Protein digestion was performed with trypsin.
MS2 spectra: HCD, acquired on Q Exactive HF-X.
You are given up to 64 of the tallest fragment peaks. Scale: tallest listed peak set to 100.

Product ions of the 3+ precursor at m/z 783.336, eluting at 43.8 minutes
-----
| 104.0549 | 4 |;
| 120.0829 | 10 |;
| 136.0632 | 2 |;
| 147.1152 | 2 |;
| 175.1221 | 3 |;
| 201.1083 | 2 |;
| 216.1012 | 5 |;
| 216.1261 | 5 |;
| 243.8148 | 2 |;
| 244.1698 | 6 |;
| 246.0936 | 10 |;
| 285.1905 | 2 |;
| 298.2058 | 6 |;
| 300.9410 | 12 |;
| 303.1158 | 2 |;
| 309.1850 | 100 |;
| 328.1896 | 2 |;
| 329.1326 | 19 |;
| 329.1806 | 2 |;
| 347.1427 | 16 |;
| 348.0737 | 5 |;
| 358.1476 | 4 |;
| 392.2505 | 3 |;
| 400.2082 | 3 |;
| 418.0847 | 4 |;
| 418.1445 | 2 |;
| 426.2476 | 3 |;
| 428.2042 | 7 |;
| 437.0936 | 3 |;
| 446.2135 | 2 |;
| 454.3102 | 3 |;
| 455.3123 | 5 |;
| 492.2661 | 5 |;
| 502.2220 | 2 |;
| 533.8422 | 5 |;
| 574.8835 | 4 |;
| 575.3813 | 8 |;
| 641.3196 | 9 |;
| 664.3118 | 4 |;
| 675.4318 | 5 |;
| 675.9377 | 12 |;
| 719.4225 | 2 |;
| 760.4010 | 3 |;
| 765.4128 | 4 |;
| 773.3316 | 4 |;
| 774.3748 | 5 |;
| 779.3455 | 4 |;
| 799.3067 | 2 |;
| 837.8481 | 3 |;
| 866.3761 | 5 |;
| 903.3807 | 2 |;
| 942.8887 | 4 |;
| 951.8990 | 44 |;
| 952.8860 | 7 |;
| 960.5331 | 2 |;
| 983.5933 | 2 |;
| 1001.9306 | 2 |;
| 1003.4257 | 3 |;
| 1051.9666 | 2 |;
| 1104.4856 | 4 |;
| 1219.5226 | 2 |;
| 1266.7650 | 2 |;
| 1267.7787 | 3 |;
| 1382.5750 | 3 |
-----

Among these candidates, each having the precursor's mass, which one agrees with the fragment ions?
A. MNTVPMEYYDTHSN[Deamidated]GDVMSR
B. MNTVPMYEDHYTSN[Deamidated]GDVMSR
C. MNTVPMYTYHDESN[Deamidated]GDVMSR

MNTVPMEYYDTHSN[Deamidated]GDVMSR, option A. The number of matched b and y ions is 16 for A, 11 for B and 10 for C.

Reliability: firm
Fragment matches: 175.1221 y1 | 492.2661 y4 | 664.3118 y6 | 779.3455 y7 | 866.3761 y8 | 1003.4257 y9 | 502.2220 y9++ | 1104.4856 y10 | 1219.5226 y11 | 1382.5750 y12 | 773.3316 y13++ | 837.8481 y14++ | 903.3807 y15++ | 951.8990 y16++ | 1051.9666 y18++ | 246.0936 b2 | 347.1427 b3 | 446.2135 b4 | 942.8887 y16-H2O++ | 329.1326 b3-H2O | 428.2042 b4-H2O | 358.1476 int PME | 799.3067 int PMEYYD | 104.0549 M immonium